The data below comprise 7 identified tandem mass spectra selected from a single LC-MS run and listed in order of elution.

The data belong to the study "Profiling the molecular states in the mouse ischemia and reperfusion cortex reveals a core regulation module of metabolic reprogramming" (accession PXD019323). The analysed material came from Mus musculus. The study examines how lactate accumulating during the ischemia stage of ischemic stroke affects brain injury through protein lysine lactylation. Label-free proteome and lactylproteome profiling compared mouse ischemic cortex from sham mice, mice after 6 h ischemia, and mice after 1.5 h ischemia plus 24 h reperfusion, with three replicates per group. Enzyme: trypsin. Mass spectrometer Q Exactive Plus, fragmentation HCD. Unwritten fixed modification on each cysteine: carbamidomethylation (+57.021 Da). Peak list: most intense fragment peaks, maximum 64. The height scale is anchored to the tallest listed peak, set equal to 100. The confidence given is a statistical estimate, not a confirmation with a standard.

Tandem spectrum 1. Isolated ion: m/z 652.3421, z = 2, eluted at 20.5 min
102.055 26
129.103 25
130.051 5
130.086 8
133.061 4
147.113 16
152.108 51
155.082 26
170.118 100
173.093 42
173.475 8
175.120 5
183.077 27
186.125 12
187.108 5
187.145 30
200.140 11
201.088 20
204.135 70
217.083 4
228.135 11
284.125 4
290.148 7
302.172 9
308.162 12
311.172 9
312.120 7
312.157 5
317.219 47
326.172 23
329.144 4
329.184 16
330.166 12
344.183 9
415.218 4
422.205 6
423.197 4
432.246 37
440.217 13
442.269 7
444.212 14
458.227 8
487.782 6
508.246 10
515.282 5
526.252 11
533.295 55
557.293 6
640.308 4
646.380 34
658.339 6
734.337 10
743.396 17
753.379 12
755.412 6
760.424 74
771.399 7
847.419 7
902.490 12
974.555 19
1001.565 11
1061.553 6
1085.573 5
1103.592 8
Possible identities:
* EAEK[hydroxyisobutyryl]NLTDLGK	90%
Identified fragments: 102.055 (a1) | 129.103 (y1-H2O) | 130.086 (y1-NH3) | 147.113 (y1) | 173.093 (a2) | 183.077 (b2-H2O) | 186.125 (y2-H2O) | 187.108 (y2-NH3) | 200.140 (internal-NL-CO) | 201.088 (b2) | 204.135 (y2) | 217.083 (internal-TD) | 228.135 (internal-NL) | 312.120 (b3-H2O) | 312.157 (internal-LTD-H2O) | 317.219 (y3) | 326.172 (internal-EK[hydroxyisobutyryl]-H2O) | 329.184 (internal-K[hydroxyisobutyryl]N) | 330.166 (internal-LTD) | 344.183 (internal-EK[hydroxyisobutyryl]) | 415.218 (y4-NH3) | 432.246 (y4) | 440.217 (internal-EK[hydroxyisobutyryl]N-H2O) | 442.269 (internal-K[hydroxyisobutyryl]NL) | 444.212 (internal-NLTD) | 458.227 (internal-EK[hydroxyisobutyryl]N) | 487.782 (y8²⁺) | 515.282 (y5-H2O) | 526.252 (b4-H2O) | 533.295 (y5) | 646.380 (y6) | 743.396 (y7-NH3) | 753.379 (b6-H2O) | 760.424 (y7) | 974.555 (y8) | 1103.592 (y9)

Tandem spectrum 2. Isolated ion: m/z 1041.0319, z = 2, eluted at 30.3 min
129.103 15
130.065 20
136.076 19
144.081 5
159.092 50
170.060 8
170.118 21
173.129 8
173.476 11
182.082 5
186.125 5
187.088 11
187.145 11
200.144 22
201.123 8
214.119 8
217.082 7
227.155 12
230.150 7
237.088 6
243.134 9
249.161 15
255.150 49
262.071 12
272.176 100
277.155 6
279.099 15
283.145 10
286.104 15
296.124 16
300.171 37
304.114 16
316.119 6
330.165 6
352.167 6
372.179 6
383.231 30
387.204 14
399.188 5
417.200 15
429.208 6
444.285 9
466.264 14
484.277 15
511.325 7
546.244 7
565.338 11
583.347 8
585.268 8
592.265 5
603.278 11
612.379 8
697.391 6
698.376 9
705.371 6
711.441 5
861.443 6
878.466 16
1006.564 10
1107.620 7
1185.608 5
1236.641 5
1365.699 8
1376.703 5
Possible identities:
* WLSSEIEETKPAK[hydroxyisobutyryl]TVNY	90%
Identified fragments: 136.076 (imm. Y) | 159.092 (imm. W) | 182.082 (y1) | 272.176 (a2) | 279.099 (y2-NH3) | 286.104 (internal-SSE-H2O) | 296.124 (y2) | 300.171 (b2) | 304.114 (internal-SSE) | 330.165 (internal-SEI) | 372.179 (internal-EIE) | 383.231 (internal-PAK[hydroxyisobutyryl]) | 387.204 (b3) | 417.200 (internal-LSSE) | 484.277 (internal-PAK[hydroxyisobutyryl]T) | 511.325 (internal-KPAK[hydroxyisobutyryl]) | 583.347 (internal-PAK[hydroxyisobutyryl]TV) | 585.268 (b5-H2O) | 603.278 (b5) | 697.391 (internal-PAK[hydroxyisobutyryl]TVN) | 861.443 (y7-NH3) | 878.466 (y7) | 1006.564 (y8) | 1107.620 (y9) | 1236.641 (y10) | 1365.699 (y11)

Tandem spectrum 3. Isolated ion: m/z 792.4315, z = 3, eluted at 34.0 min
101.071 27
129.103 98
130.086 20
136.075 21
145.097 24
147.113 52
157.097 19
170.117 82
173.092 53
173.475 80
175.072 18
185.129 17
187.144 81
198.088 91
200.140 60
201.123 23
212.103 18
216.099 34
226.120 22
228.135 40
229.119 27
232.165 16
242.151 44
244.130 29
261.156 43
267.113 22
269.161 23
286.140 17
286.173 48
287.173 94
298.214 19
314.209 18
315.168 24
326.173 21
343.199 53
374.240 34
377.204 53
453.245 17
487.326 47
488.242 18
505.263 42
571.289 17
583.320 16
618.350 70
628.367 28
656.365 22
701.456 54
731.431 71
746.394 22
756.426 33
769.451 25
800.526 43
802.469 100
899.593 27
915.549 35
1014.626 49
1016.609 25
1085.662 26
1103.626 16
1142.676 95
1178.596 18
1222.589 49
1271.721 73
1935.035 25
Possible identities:
* TAIQK[hydroxyisobutyryl]QLDSSNSTIAILQTEK	90%
Identified fragments: 101.071 (imm. Q) | 129.103 (y1-H2O) | 130.086 (y1-NH3) | 145.097 (a2) | 147.113 (y1) | 173.092 (b2) | 244.130 (y4-H2O²⁺) | 286.173 (b3) | 298.214 (internal-IAI) | 343.199 (internal-LQT) | 377.204 (y3) | 505.263 (y4) | 571.289 (b10-NH3²⁺) | 618.350 (y5) | 628.367 (b5) | 731.431 (y6) | 756.426 (b6) | 802.469 (y7) | 915.549 (y8) | 1016.609 (y9) | 1103.626 (y10)

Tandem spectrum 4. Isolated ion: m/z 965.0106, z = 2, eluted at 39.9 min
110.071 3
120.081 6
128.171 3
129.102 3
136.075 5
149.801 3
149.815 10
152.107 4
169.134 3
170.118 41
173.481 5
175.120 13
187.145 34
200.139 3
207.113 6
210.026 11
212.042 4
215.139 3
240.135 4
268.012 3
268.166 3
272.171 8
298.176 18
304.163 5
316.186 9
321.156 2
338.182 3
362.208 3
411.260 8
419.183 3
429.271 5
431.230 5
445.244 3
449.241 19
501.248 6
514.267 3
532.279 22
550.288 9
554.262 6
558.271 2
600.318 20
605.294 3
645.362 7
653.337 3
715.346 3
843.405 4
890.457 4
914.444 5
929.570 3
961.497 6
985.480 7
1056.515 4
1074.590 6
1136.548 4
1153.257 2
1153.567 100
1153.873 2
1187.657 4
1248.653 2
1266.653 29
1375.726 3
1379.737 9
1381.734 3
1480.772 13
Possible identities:
* SFK[hydroxyisobutyryl]TILPAAAQDVYYR	90%
Identified fragments: 120.081 (imm. F) | 136.075 (imm. Y) | 175.120 (y1) | 187.145 (internal-TI-CO) | 207.113 (a2) | 215.139 (internal-TI) | 240.135 (internal-PAA) | 298.176 (internal-K[hydroxyisobutyryl]T-H2O) | 316.186 (internal-K[hydroxyisobutyryl]T) | 321.156 (y2-NH3) | 338.182 (y2) | 362.208 (internal-FK[hydroxyisobutyryl]) | 411.260 (internal-K[hydroxyisobutyryl]TI-H2O) | 429.271 (internal-K[hydroxyisobutyryl]TI) | 431.230 (b3-H2O) | 449.241 (b3) | 501.248 (y3) | 532.279 (b4-H2O) | 550.288 (b4) | 554.262 (internal-PAAAQD) | 600.318 (y4) | 645.362 (b5-H2O) | 715.346 (y5) | 843.405 (y6) | 914.444 (y7) | 985.480 (y8) | 1056.515 (y9) | 1136.548 (y10-NH3) | 1153.567 (y10) | 1248.653 (y11-H2O) | 1266.653 (y11) | 1379.737 (y12) | 1480.772 (y13)

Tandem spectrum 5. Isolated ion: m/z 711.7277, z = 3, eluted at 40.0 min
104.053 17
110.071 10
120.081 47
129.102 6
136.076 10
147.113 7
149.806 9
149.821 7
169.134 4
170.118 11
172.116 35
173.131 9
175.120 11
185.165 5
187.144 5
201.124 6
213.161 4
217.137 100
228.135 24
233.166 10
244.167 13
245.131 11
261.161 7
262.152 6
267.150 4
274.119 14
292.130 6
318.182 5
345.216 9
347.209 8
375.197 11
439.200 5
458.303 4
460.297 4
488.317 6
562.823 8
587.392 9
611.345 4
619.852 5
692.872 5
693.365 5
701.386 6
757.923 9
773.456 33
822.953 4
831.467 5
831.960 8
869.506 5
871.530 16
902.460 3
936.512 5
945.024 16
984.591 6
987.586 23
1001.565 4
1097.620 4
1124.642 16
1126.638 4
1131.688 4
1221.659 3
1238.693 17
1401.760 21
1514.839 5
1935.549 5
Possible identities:
* MIGGLFIYNHK[hydroxyisobutyryl]GEVLISR	90%
Identified fragments: 104.053 (imm. M) | 110.071 (imm. H) | 120.081 (imm. F) | 136.076 (imm. Y) | 173.131 (internal-IS-CO) | 175.120 (y1) | 185.165 (internal-VL-CO) | 201.124 (internal-IS) | 213.161 (internal-VL) | 217.137 (a2) | 228.135 (internal-IGG) | 233.166 (internal-LF-CO) | 245.131 (b2) | 261.161 (internal-LF) | 262.152 (y2) | 318.182 (internal-GLF) | 488.317 (y4) | 562.823 (y9²⁺) | 587.392 (y5) | 611.345 (y15³⁺) | 619.852 (y10²⁺) | 692.872 (y11-NH3²⁺) | 701.386 (y11²⁺) | 757.923 (y12²⁺) | 773.456 (y7) | 822.953 (y13-NH3²⁺) | 831.467 (y13²⁺) | 936.512 (b16²⁺) | 945.024 (y16²⁺) | 987.586 (y8) | 1001.565 (y17²⁺) | 1124.642 (y9) | 1221.659 (y10-NH3) | 1238.693 (y10) | 1401.760 (y11) | 1514.839 (y12)

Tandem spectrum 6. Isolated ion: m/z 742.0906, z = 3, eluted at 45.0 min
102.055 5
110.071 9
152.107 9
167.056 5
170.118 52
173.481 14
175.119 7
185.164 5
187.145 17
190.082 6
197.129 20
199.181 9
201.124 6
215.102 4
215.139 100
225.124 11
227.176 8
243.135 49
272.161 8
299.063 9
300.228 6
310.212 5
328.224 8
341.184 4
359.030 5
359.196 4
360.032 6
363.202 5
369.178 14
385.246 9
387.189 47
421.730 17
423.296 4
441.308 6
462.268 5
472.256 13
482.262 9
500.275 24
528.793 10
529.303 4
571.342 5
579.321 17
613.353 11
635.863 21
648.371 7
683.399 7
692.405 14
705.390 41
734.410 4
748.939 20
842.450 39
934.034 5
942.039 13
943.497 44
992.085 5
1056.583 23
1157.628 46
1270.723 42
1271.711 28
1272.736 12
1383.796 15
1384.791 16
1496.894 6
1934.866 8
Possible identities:
* ELVDGK[hydroxyisobutyryl]LILTLTHGSVVSTR	90%
Identified fragments: 102.055 (a1) | 110.071 (imm. H) | 175.119 (y1) | 199.181 (internal-LI-CO) | 215.102 (internal-VD) | 215.139 (a2) | 225.124 (b2-H2O) | 227.176 (internal-LI) | 243.135 (b2) | 272.161 (y5-H2O²⁺) | 300.228 (internal-K[hydroxyisobutyryl]L-CO) | 328.224 (internal-K[hydroxyisobutyryl]L) | 363.202 (y3) | 385.246 (internal-GK[hydroxyisobutyryl]L) | 387.189 (internal-DGK[hydroxyisobutyryl]) | 421.730 (y8²⁺) | 441.308 (internal-K[hydroxyisobutyryl]LI) | 462.268 (y4) | 472.256 (y9²⁺) | 500.275 (internal-DGK[hydroxyisobutyryl]L) | 528.793 (y10²⁺) | 579.321 (y11²⁺) | 635.863 (y12²⁺) | 648.371 (y6) | 683.399 (b12-NH3²⁺) | 692.405 (y13²⁺) | 705.390 (y7) | 748.939 (y14²⁺) | 842.450 (y8) | 942.039 (y17²⁺) | 943.497 (y9) | 1056.583 (y10) | 1157.628 (y11) | 1270.723 (y12) | 1383.796 (y13) | 1384.791 (y13 13C) | 1496.894 (y14)

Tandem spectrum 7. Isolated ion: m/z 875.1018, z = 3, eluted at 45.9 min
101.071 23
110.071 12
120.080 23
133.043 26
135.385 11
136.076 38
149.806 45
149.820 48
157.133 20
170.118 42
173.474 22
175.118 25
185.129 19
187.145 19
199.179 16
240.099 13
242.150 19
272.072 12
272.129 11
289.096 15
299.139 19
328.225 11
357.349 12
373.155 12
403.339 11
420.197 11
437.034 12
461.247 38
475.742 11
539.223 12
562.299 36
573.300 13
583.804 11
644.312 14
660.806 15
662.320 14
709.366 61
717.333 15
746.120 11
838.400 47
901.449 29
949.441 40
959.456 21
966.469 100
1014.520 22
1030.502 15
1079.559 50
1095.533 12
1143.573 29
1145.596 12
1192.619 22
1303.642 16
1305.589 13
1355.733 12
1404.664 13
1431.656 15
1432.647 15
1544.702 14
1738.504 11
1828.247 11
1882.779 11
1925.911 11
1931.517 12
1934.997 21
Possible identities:
* IASK[hydroxyisobutyryl]YHDLECQLIQEFTSAQR	90%
Identified fragments: 101.071 (imm. Q) | 110.071 (imm. H) | 120.080 (imm. F) | 133.043 (imm. C(cam)) | 136.076 (imm. Y) | 157.133 (a2) | 175.118 (y1) | 185.129 (b2) | 242.150 (internal-QL) | 289.096 (internal-CQ) | 461.247 (y4) | 562.299 (y5) | 709.366 (y6) | 838.400 (y7) | 901.449 (b7) | 949.441 (y8-NH3) | 966.469 (y8) | 1014.520 (b8) | 1079.559 (y9) | 1143.573 (b9) | 1192.619 (y10) | 1303.642 (y11-NH3) | 1431.656 (b11) | 1432.647 (b11 13C)